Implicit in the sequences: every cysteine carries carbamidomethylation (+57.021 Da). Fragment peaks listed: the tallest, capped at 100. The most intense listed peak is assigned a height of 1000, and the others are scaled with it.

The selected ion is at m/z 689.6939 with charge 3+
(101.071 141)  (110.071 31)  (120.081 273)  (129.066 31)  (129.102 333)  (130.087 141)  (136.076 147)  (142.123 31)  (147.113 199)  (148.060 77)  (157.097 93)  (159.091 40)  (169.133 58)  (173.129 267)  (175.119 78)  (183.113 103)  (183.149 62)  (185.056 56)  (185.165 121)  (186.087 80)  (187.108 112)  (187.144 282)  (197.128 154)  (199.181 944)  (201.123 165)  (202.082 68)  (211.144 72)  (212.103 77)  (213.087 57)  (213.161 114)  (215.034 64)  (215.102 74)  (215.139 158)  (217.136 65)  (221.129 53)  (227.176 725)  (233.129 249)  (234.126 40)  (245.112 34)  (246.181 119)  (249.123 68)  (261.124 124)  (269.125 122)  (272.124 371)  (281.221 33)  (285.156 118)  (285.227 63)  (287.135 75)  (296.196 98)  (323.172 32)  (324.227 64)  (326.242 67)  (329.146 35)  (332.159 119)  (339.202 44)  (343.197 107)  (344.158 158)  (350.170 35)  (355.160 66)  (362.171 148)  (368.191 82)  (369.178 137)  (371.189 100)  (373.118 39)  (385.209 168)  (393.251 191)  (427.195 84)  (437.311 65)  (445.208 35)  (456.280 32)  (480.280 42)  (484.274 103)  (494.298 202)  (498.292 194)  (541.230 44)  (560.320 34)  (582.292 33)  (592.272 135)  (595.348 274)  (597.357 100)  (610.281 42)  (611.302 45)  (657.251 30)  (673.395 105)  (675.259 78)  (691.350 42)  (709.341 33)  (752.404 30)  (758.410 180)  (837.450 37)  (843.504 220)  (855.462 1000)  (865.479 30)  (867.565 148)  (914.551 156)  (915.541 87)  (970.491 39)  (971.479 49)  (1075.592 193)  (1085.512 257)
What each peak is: {"147.113": "y1", "246.181": "y2", "393.251": "y3", "197.128": "y3^2", "494.298": "y4", "595.348": "y5", "758.410": "y6", "855.462": "y7", "970.491": "y8", "1085.512": "y9", "227.176": "b2", "326.242": "b3", "498.292": "b5", "597.357": "b6", "129.102": "y1-18", "130.087": "y1-17", "837.450": "y7-18", "480.280": "b5-18", "865.479": "b9-18", "199.181": "a2", "157.097": "VG internal", "173.129": "TV-28 internal", "183.113": "TV-18 internal", "185.165": "LV-28 internal", "186.087": "GQ internal", "187.108": "DV-28 internal", "201.123": "TV internal", "213.087": "DP internal", "213.161": "LV internal", "215.102": "DV internal", "221.129": "TF-28 internal", "233.129": "PY-28 internal", "249.123": "TF internal", "261.124": "PY internal", "269.125": "GQT-18 internal", "272.124": "VGD internal", "285.156": "VGQ internal", "287.135": "GQT internal", "329.146": "GDVG internal", "332.159": "TTF-18 internal", "344.158": "PYT-18 internal", "350.170": "TTF internal", "362.171": "PYT internal", "385.209": "LVGD internal", "101.071": "Imm-Q", "120.081": "Imm-F", "136.076": "Imm-Y"}
Candidate: ILVGDVGQTVDDPYTTFVK (0.99)
PTMs: none
Formula: C94H147N21O31
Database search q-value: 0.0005
Source protein: Cofilin-1 (Cfl1, P18760)
Protein positions: 55-73
Neutral mass: 2066.060 Da
Peptide ends: one end was not made by the enzyme
Order taken from the database: G4-D5, G7-V10

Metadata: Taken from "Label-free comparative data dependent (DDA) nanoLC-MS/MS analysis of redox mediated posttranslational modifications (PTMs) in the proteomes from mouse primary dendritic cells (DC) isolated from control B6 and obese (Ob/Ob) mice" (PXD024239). The sample material stems from Mus musculus. Digestion: trypsin. The peptides were measured on Q Exactive HF.